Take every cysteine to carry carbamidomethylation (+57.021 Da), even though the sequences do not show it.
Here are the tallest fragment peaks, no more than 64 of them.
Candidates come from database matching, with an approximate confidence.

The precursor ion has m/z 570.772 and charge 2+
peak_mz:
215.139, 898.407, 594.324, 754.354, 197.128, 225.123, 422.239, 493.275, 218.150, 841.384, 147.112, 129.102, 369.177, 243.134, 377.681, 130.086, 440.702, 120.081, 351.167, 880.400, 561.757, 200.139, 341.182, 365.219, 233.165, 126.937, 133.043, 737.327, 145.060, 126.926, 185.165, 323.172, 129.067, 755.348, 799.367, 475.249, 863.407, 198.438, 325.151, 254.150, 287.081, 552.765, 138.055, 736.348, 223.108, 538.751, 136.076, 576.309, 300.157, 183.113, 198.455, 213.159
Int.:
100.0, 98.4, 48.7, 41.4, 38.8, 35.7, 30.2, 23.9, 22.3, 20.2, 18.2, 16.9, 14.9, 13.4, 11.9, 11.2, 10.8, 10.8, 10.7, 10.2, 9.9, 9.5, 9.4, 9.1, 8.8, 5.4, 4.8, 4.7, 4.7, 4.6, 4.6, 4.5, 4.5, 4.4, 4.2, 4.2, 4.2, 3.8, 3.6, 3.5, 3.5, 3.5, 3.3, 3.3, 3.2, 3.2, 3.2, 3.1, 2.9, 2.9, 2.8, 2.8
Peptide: ELGSCTAGFAK
Assignment confidence: near certain
Formula: C48H77N13O17S
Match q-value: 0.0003
Neutral mass: 1139.529 Da
Marked peaks: 215.139 = a2 | 898.407 = y9 | 594.324 = y6 | 754.354 = y7 | 225.123 = b2-H2O | 422.239 = y4 | 493.275 = y5 | 218.150 = y2 | 841.384 = y8 | 147.112 = y1 | 129.102 = y1-H2O | 369.177 = b4-H2O | 243.134 = b2 | 377.681 = y7++ | 130.086 = y1-NH3 | 440.702 = y9-H2O++ | 120.081 = Imm-F | 880.400 = y9-H2O | 200.139 = y2-H2O | 365.219 = y3 | 133.043 = Imm-C(cam) | 737.327 = y7-NH3 | 145.060 = int GS | 129.067 = int AG | 736.348 = y7-H2O | 576.309 = y6-H2O | 300.157 = b3

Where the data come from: enzyme=trypsin. Precursor fragmentation: HCD.